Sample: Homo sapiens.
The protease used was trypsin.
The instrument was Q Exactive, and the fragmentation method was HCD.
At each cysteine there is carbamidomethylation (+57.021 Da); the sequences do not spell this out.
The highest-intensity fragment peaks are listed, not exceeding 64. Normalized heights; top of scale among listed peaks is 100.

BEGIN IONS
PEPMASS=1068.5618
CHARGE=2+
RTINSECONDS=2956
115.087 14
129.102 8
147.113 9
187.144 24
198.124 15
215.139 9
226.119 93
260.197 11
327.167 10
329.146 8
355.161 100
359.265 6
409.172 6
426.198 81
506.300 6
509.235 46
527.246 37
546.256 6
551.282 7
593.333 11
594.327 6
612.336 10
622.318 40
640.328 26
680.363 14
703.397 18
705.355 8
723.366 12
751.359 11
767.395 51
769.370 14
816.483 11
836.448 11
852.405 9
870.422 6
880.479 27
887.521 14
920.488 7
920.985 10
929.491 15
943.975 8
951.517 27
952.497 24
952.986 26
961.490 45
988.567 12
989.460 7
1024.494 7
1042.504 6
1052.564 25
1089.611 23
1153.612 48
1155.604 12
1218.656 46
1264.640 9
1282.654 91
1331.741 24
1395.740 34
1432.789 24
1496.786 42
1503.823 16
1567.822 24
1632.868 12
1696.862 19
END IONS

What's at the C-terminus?
It is lysine (K).

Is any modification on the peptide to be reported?
The answer is yes: oxidation on M17.

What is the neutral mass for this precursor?
Computed: 2135.109 Da. Method: (m/z − 1.00728) × 2.

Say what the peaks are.
355.16 [int. PQE], 226.12 [int. PQ], 1282.65 [y(12)], 426.20 [int. PQEA], 767.40 [y(7)], 1153.61 [y(11)], 1218.66 [y(12)-CH4SO], 961.49 [y(18)++], 1496.79 [y(14)], 622.32 [b(6)-H2O], 527.25 [int. PQEAT], 1395.74 [y(13)], 880.48 [y(8)], 951.52 [y(9)], 952.99 [y(18)-NH3++], 640.33 [b(6)], 1052.56 [y(10)], 1331.74 [y(13)-CH4SO], 1432.79 [y(14)-CH4SO], 187.14 [a(2)], 1567.82 [y(15)], 1089.61 [y(11)-CH4SO], 1696.86 [y(16)], 703.40 [y(7)-CH4SO], 1503.82 [y(15)-CH4SO], 929.49 [y(18)-CH4SO++], 198.12 [int. PQ-CO], 887.52 [y(9)-CH4SO], 680.36 [y(6)], 988.57 [y(10)-CH4SO], 723.37 [b(7)-H2O], 1632.87 [y(16)-CH4SO], 816.48 [y(8)-CH4SO], 836.45 [b(8)-H2O], 593.33 [y(5)], 260.20 [y(2)], 612.34 [a(6)], 1264.64 [y(12)-H2O], 147.11 [y(1)], 215.14 [b(2)], 329.15 [int. QEA], 129.10 [y(1)-H2O], 551.28 [b(5)-H2O], 506.30 [y(4)], 359.27 [y(3)]

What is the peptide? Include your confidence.
TLPQEATIETTAISSSM(ox)VIK
Confidence in the match: very strong

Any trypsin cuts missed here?
No missed sites.

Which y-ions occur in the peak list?
y1, y2, y3, y4, y5, y6, y7, y8, y9, y10, y11, y12, y13, y14, y15, y16 and y18.

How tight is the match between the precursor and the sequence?
+2.8 ppm, based on a calculated m/z of 1068.5589.